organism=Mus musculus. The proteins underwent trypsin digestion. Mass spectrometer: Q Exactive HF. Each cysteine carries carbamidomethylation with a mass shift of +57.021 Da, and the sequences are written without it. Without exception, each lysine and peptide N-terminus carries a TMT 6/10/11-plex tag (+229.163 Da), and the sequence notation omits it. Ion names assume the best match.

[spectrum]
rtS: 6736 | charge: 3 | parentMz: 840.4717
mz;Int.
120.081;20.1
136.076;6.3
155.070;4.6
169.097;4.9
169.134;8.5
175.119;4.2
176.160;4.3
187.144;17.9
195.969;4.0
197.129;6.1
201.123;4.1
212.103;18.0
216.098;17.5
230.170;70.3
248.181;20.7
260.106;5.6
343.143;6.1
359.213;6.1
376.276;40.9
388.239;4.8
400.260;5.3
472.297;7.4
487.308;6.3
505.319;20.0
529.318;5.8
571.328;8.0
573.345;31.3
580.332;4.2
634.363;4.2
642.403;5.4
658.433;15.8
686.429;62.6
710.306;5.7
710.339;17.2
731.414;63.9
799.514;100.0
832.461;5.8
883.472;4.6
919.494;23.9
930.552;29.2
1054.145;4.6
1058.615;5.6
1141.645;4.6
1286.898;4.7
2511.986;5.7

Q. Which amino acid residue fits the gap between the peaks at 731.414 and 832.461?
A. The residue matching the gap of 101.047 is threonine (T), residue mass 101.048.

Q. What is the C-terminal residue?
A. That is lysine (K).

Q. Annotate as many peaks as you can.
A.
ion	m/z
y1 +K	376.276
y2 +E	505.319
y3 +E	634.363
y4 +P	731.414
y5 +T	832.461
y6 +S	919.494
b1 +E	359.213
b2 +I	472.297
b3 +T	573.345
b4 +L	686.429
b5 +L	799.514
b6 +M	930.552
b7 +Q	1058.615
y2-H2O	487.308
b8-H2O	1141.645
a4	658.433
internal LS	201.123
internal NT	216.098
internal MQ	260.106
whole tag	230.170

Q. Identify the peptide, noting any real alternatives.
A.
- EITLLMQTLNTLSTPEEK: 0.99

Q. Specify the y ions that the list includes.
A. y1, y2, y3, y4, y5 and y6.